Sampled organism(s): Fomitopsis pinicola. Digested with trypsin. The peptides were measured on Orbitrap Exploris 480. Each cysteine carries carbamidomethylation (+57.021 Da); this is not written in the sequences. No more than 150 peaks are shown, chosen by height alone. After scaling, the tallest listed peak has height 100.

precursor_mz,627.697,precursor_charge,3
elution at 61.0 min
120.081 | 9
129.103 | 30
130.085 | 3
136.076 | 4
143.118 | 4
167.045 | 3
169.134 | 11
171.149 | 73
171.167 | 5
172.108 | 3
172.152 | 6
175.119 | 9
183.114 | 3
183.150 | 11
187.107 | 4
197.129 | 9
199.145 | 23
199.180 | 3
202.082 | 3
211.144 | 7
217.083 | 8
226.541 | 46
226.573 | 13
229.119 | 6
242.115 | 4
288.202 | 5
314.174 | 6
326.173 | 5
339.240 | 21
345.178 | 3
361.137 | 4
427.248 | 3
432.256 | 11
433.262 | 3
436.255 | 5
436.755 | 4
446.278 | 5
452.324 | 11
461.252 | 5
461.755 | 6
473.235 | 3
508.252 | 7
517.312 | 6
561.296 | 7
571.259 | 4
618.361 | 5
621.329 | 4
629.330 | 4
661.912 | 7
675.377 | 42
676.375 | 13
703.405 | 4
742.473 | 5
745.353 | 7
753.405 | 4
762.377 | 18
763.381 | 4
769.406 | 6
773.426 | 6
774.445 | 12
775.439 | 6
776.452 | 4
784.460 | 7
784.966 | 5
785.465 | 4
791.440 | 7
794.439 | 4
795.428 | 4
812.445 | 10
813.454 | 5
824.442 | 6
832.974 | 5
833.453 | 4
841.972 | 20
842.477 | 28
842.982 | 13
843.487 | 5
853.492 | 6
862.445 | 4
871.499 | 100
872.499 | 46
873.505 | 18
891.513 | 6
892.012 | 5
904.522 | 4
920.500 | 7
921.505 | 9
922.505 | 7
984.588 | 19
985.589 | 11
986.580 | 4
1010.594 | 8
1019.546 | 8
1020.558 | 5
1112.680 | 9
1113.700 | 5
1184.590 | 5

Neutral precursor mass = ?
1880.069 Da, the result of (m/z minus 1.00728) times 3.

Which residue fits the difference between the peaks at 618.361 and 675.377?
Observed difference: 57.016. Matching residue: glycine (G). Residue mass: 57.021.

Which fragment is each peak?
| m/z | ion |
|---|---|
| 175.119 | y1 +R |
| 446.278 | y4 +TLG |
| 517.312 | y5 +A |
| 618.361 | y6 +T |
| 675.377 | y7 +G |
| 774.445 | y8 +V |
| 871.499 | y9 +P |
| 436.255 | y9^2 |
| 984.588 | y10 +I |
| 1112.680 | y11 +K |
| 661.912 | y13^2 +PI |
| 784.460 | y16^2 +TGS |
| 841.972 | y17^2 +D |
| 891.513 | y18^2 +V |
| 199.145 | b2 +VV |
| 314.174 | b3 +D |
| 769.406 | b8 |
| 1010.594 | b10 +KI |
| 853.492 | y9-18 |
| 427.248 | y9-18^2 |
| 832.974 | y17-18^2 |
| 833.453 | y17-17^2 |
| 171.149 | a2 |
| 169.134 | int(PV-28) |
| 183.150 | int(PI-28) |
| 197.129 | int(PV) |
| 211.144 | int(PI) |
| 217.083 | int(DT) |
| 242.115 | int(GSP) |
| 339.240 | int(PIK) |
| 361.137 | int(DTGS) |
| 452.324 | int(PIKI) |
| 172.152 | a2+i |
| 436.755 | y9^2+i |
| 676.375 | y7+i |
| 784.966 | y16^2+i |
| 785.465 | y16^2+2i |
| 842.477 | y17^2+i |
| 842.982 | y17^2+2i |
| 843.487 | y17^2+3i |
| 872.499 | y9+i |
| 873.505 | y9+2i |
| 892.012 | y18^2+i |
| 985.589 | y10+i |

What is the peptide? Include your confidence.
VVDTGSPIKIPVGTATLGR
Probability: 0.99

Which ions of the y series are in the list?
y1, y4, y5, y6, y7, y8, y9, y10, y11, y13, y16, y17 and y18.